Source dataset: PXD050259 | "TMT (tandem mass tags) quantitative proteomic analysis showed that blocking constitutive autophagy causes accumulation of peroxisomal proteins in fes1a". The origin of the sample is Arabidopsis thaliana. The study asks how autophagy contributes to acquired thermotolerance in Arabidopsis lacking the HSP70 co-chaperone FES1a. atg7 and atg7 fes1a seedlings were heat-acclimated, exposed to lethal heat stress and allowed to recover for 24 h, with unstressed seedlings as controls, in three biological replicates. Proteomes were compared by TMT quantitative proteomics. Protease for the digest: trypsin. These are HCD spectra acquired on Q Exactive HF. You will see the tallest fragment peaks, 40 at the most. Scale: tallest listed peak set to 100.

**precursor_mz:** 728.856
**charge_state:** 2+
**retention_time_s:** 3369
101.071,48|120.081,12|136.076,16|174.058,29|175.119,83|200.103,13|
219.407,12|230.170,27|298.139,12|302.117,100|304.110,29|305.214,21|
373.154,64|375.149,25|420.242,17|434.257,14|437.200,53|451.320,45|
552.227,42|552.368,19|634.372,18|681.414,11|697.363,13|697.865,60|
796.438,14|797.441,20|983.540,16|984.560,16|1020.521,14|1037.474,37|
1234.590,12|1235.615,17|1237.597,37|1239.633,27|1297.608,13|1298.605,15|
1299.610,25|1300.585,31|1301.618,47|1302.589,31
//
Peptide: (tmtpro)-DTIVGDDMMR 0.99
Chemical formula: C53[13C]7H102N14[15N]2O21S2; Theoretical neutral mass: 1455.7022 Da; Backbone bonds with an ion: 5 of 9; Precursor neutral mass: 1455.697 Da
What each peak is:
y1+	175.119
whole tag	305.214
b1+	420.242
y3+	437.200
y4+	552.227
b3+	634.372
b7+	1020.521
y9+	1037.474